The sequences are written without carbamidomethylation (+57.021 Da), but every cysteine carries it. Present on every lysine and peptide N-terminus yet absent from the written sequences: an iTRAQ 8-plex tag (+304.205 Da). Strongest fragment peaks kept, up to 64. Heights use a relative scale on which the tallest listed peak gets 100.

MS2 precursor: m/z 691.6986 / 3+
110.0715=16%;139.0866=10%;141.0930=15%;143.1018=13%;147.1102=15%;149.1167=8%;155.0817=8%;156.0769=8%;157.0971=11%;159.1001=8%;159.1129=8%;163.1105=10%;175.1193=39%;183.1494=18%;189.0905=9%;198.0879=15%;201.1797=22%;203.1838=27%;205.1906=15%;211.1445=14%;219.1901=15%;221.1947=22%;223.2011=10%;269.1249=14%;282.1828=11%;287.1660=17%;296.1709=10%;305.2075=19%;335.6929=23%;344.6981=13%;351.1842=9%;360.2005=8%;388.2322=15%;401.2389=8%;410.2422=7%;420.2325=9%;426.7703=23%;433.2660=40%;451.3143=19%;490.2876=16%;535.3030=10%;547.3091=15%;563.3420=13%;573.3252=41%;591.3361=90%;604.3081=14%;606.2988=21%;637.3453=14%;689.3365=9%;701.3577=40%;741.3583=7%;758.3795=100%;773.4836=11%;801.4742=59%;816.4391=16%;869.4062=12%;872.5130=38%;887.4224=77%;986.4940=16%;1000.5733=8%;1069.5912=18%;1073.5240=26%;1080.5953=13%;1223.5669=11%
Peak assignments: 175.12 y(1), 388.23 y(3), 604.31 y(5), 701.36 y(6), 351.18 y(6)++, 758.38 y(7), 887.42 y(8), 986.49 y(9), 1073.52 y(10), 433.27 b(1), 490.29 b(2), 591.34 b(3), 801.47 b(5), 872.51 b(6), 1000.57 b(7), 741.36 y(7)-NH3, 869.41 y(8)-H2O, 573.33 b(3)-H2O, 1069.59 b(8)-H2O, 563.34 a(3), 773.48 a(5), 155.08 int. GP, 183.15 int. PL-CO, 211.14 int. PL, 282.18 int. PLA, 410.24 int. PLAQ
ID: QGTPLAQSVEGPSENVR, probability 99%
PTMs: only the fixed ones
Theoretical neutral mass: 2072.0805 Da
Precursor mass error: -3.1 ppm
Intensity explained: 59%
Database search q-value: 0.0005
Source protein: Cytochrome b-c1 complex subunit 1, mitochondrial (UQCRC1, A0A4X1T0P2)
Organism: Sus scrofa
Precursor neutral mass: 2072.074 Da

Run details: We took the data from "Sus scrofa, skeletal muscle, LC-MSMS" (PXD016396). Species sampled: Sus scrofa domesticus. Sample conditions: run type: fraction series; strain: Duroc x Landrace x Large White crossbred; material: longissimus dorsi skeletal muscle; multiplexed diets: control (1.31% lysine), lysine deficiency (0.83% lysine), lysine rescue, pooled reference; fraction: 10. Digestion was done with trypsin. Mass spectrometer Orbitrap Fusion, fragmentation HCD.